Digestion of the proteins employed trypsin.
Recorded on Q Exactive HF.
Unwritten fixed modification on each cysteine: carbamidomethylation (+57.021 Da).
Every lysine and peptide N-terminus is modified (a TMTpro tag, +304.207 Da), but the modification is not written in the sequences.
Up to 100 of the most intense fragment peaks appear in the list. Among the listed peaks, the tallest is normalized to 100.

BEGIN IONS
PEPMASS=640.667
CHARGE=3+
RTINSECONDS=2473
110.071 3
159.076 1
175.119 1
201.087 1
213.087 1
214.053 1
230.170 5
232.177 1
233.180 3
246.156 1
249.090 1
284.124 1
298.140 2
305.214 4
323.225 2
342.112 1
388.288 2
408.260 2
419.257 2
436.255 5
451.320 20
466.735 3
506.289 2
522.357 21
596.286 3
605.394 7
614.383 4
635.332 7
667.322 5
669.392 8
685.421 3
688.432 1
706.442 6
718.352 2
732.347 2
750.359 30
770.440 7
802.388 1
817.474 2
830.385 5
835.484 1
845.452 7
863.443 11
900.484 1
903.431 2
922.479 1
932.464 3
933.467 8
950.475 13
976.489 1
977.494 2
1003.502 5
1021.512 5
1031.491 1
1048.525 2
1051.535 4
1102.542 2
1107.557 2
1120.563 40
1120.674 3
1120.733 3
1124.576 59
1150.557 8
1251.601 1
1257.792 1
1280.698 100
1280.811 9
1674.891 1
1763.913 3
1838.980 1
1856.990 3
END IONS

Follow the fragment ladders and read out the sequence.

Since the precursor at m/z 640.667 has charge 3+, its neutral mass is 1918.979 Da.

y series, C-terminal end first, starting from the mass of water plus a proton (19.018):
y1 451.320: +432.302 = K(+304.21)
y2 522.357: +71.037 = A
y3 669.392: +147.035 = M(+15.99)
y4 770.440: +101.048 = T
Step from the last y ion to MH+: 1149.55 = a gap of unknown composition

b-ion series, N-terminus onward, starting at 1.007 (a proton):
b1 419.257: +418.250 = N with the terminal +304.21
b2 506.289: +87.032 = S
b3 635.332: +129.043 = E
b4 750.359: +115.027 = D
b5 863.443: +113.084 = L/I
b6 950.475: +87.032 = S
b7 1021.512: +71.037 = A
b8 1150.557: +129.045 = E
b9 1251.601: +101.044 = T
Subtracting water and the last b ion from MH+: 650.37 = a gap of unknown composition

The peptide in the match is NSEDLSAETM(+15.99)AK, at 1918.980 Da by calculation. The ladders do not distinguish L from I.

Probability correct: 0.99
Marked peaks: 305.214 (intact tag) | 419.257 (b1+) | 451.320 (y1+) | 506.289 (b2+) | 522.357 (y2+) | 605.394 (y3-CH4SO+) | 635.332 (b3+) | 669.392 (y3+) | 706.442 (y4-CH4SO+) | 732.347 (b4-H2O+) | 750.359 (b4+) | 770.440 (y4+) | 835.484 (y5-CH4SO+) | 863.443 (b5+) | 922.479 (a6+) | 932.464 (b6-H2O+) | 950.475 (b6+) | 1003.502 (b7-H2O+) | 1021.512 (b7+) | 1150.557 (b8+) | 1251.601 (b9+)